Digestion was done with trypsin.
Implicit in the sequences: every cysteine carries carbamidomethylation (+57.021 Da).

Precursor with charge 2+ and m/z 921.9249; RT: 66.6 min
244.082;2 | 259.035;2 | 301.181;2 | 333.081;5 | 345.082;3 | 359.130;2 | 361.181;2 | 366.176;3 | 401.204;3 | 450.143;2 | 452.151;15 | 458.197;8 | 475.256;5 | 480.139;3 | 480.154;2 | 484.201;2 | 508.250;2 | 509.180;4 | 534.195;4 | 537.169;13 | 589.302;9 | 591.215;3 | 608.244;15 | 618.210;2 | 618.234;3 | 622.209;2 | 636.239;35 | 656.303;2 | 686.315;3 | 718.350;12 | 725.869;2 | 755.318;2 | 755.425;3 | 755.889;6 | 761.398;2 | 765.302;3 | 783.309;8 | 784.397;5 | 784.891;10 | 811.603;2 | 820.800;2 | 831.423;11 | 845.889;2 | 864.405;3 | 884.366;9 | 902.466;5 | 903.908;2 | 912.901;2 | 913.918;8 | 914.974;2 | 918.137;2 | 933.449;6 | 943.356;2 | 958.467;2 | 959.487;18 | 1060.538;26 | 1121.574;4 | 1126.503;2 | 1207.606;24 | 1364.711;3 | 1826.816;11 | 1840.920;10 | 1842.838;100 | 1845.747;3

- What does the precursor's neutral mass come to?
  With 1.00728 as the proton mass, (m/z − 1.00728) × 2 = 1841.835 Da.

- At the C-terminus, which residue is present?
  R, arginine.

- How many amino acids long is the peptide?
  Its length is 18 residues.

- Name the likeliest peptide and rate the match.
  DCGFGVFTGALENGGSVR
How sure: 99%
Alternatives: none

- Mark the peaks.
  b3 333.081
y5 475.256
b4 480.154
a5 509.180
b5 537.169
y6 589.302
a6 608.244
b6-H2O 618.234
b6 636.239
y7 718.350
a7 755.318
y15(2+) 755.889
b7-H2O 765.302
b7 783.309
y16(2+) 784.397
y8 831.423
y17(2+) 864.405
b8 884.366
y9 902.466
y10 959.487
y11 1060.538
y12 1207.606
p 1842.838